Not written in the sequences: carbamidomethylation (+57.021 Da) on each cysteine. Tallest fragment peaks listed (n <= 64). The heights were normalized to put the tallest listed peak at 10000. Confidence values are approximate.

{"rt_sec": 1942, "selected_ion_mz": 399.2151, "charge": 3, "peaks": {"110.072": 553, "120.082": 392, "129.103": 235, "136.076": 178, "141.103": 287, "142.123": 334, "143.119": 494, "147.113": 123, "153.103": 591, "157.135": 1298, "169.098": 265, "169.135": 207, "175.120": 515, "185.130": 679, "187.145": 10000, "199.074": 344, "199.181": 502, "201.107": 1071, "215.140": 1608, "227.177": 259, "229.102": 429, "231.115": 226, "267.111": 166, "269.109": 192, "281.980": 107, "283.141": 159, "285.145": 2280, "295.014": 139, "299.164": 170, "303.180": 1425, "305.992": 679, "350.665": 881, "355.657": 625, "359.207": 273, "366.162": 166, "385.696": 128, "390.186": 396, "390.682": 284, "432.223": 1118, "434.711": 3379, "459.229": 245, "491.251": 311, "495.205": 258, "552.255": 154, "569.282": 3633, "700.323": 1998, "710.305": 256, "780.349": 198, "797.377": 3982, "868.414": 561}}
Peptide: TLIAPMHEQR (99%)
Bond coverage: 8 of 9 | Source protein: Kelch-like protein 10 (KLHL10, Q6JEL2) | Protein positions: 414-423 | Protein's organism: Homo sapiens | Order taken from the database: T1-L2
What each peak is: 110.072 (Imm-H) | 141.103 (int(AP-CO)) | 157.135 (int(IA-CO)) | 169.098 (int(AP)) | 175.120 (y1) | 185.130 (int(IA)) | 187.145 (a2) | 199.181 (int(LI-CO)) | 201.107 (int(PM-CO)) | 215.140 (b2) | 227.177 (int(LI)) | 229.102 (int(PM)) | 267.111 (int(HE)) | 269.109 (int(MH)) | 285.145 (y4^2+) | 303.180 (y2) | 350.665 (y5^2+) | 366.162 (int(PMH)) | 390.186 (y6-H2O^2+) | 390.682 (y6-NH3^2+) | 432.223 (y3) | 434.711 (y7^2+) | 491.251 (y8^2+) | 495.205 (int(PMHE)) | 552.255 (y4-NH3) | 569.282 (y4) | 700.323 (y5) | 780.349 (y6-NH3) | 797.377 (y6) | 868.414 (y7)

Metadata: Taxon: Homo sapiens. Frag. method: HCD.